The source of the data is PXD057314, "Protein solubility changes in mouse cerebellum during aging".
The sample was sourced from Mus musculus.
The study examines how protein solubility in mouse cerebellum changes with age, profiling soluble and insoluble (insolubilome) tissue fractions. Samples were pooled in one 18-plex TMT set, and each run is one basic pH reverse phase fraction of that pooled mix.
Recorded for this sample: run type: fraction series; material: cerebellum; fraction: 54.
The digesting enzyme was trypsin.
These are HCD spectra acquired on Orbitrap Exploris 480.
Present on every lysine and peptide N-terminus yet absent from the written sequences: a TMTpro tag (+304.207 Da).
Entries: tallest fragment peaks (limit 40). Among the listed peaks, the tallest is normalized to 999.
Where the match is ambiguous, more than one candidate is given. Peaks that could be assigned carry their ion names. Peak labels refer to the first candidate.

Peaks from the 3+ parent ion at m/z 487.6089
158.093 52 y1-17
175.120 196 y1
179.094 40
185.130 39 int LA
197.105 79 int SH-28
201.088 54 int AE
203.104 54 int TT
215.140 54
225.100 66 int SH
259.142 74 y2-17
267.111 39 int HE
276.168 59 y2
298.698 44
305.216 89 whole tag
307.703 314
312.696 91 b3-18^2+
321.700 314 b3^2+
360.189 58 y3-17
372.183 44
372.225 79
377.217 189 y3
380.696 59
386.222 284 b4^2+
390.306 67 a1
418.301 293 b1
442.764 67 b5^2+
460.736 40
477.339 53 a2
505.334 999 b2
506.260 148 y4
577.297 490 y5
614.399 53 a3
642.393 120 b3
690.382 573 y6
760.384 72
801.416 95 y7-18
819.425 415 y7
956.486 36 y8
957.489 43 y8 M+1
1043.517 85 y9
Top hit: LSHELAETTR, probability 0.99
Formula: C56[13C]7H106N16[15N]2O21; Precursor error: +6.4 ppm; Intensity explained: 88%; Backbone bonds with an ion: 9 of 9; Organism: Mus musculus; Neutral mass: 1459.805 Da; Order not shown by the fragments: none